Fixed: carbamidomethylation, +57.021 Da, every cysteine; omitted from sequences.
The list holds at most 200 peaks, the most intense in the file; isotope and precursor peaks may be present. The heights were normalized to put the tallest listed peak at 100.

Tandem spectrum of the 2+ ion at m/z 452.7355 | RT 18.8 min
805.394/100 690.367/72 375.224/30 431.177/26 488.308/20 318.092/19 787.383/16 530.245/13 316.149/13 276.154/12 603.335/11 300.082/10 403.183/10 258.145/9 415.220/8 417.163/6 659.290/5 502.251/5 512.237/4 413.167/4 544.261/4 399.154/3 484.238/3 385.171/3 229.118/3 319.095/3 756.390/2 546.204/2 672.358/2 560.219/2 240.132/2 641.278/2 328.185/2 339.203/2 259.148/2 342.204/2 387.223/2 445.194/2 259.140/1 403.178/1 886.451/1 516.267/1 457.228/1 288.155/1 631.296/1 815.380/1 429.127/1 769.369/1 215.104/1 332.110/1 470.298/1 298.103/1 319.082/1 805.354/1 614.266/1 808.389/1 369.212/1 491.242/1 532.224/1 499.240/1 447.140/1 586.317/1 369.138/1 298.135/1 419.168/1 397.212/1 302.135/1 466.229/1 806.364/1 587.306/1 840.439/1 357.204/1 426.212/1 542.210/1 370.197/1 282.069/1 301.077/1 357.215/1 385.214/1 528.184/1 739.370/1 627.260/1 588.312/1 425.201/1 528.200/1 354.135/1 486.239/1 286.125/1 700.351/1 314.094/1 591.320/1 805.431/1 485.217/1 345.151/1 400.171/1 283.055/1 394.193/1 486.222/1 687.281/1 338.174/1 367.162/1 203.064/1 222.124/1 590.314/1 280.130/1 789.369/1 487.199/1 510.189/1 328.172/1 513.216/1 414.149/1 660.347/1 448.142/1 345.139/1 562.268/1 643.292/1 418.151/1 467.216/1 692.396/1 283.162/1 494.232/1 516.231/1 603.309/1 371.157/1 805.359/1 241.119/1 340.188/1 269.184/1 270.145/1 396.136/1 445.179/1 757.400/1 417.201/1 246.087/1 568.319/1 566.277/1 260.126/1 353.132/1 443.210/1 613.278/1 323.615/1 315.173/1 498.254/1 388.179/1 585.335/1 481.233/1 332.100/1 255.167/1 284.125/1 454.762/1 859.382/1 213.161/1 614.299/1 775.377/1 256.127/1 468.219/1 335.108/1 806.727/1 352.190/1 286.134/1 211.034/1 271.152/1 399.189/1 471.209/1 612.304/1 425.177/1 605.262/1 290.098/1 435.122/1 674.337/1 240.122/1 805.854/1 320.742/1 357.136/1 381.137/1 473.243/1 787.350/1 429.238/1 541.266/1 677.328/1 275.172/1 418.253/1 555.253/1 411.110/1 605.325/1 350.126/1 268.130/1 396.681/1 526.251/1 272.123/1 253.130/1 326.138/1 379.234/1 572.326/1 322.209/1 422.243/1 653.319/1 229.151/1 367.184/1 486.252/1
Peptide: VDSDIVEK 99%
Explained intensity: 78%; Bonds covered: 6 of 7; Protein match: Small ribosomal subunit protein uS5 (rpsE, B8H4F1); Organism: Caulobacter vibrioides; Observed mass: 903.456 Da
Fragment annotation:
m/z 805.39: y7
m/z 690.37: y6
m/z 375.22: y3
m/z 431.18: DSDI internal
m/z 488.31: y4
m/z 318.09: DSD internal
m/z 787.38: y7-H2O
m/z 530.25: b5
m/z 316.15: SDI internal
m/z 276.15: y2
m/z 603.34: y5
m/z 300.08: DSD-H2O internal
m/z 258.15: y2-H2O
m/z 415.22: SDIV internal
m/z 417.16: b4
m/z 502.25: a5
m/z 512.24: b5-H2O
m/z 399.15: b4-H2O
m/z 229.12: DI internal
m/z 319.10: DSD internal M+1
m/z 672.36: y6-H2O
m/z 328.19: DIV internal
m/z 259.15: y2-H2O M+1
m/z 342.20: IVE internal
m/z 457.23: DIVE internal
m/z 215.10: b2
m/z 470.30: y4-H2O
m/z 302.14: b3
m/z 357.22: y3-H2O
m/z 394.19: y7-H2O++
m/z 284.13: b3-H2O
m/z 213.16: IV internal

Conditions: The sample was sourced from Caulobacter vibrioides NA1000. Conditions of this sample: strain: NA1000; material: whole cells. Proteolytic enzyme: trypsin. The data come from timsTOF Pro.